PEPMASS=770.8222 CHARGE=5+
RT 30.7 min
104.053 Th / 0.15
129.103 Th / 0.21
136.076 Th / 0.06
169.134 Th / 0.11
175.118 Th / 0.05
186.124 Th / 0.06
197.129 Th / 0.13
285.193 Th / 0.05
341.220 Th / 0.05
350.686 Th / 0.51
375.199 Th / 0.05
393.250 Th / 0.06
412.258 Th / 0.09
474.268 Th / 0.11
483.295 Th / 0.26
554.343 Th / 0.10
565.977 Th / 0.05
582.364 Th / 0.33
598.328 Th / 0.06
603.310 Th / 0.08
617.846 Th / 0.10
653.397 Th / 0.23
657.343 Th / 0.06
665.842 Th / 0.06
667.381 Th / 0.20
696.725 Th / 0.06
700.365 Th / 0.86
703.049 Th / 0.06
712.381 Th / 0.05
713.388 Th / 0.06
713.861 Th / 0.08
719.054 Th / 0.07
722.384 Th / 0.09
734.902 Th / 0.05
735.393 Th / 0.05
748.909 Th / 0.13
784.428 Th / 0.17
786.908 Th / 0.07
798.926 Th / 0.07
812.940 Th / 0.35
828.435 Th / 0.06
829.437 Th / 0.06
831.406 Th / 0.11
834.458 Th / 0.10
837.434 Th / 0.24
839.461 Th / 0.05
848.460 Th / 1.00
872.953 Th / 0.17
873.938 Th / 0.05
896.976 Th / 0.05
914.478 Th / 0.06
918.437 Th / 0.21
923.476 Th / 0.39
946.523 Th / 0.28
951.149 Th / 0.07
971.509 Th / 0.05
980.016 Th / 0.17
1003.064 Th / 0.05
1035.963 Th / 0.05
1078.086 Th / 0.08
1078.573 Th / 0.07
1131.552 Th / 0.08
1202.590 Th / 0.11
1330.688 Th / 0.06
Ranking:
* VGKPEEKAPAQVVYAGAPVITATEIKANVSMPEVAER (fairly high)
Modifications: none
Error: +10.4 ppm
Bonds covered: 25 of 36
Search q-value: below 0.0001
Order not fixed by the main ion series: V1-K3, P4-A8, P9-V12, N28-V29, A35-E36
Peaks accounted for:
mz,ion
848.460,b17++
700.365,y6+
350.686,y6++
923.476,y17++
812.940,b16++
946.523,b19++
837.434,y15++
129.103,a2+
918.437,y8+
667.381,b13++
872.953,y16++
784.428,b15++
980.016,y18++
104.053,immonium M
748.909,b14++
197.129,int(PV)
474.268,y4+
169.134,int(PV-CO)
831.406,y7+
1202.590,y11+
617.846,b12++
722.384,y13++
1131.552,y10+
603.310,y5+
1078.086,y20++
786.908,y14++
719.054,y20+++
713.388,y13-H2O++
914.478,y17-H2O++
136.076,immonium Y
665.842,y12++
186.124,int(GK)
598.328,b18+++
828.435,y15-H2O++
1330.688,y12+
1003.064,b20++
565.977,b17+++
839.461,b8+
175.118,y1+
375.199,y3+
971.509,y18-NH3++
285.193,b3+

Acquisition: The study's record names Nitratidesulfovibrio vulgaris str. Hildenborough and Methanococcus maripaludis S2. Sample conditions: treatment: monoculture; material: whole cells; medium: CCMA medium, anaerobic, 37 °C; time: stationary phase. Peptides were produced with trypsin as the protease. The mass spectrometer used was Orbitrap Exploris 480, with HCD as the fragmentation method.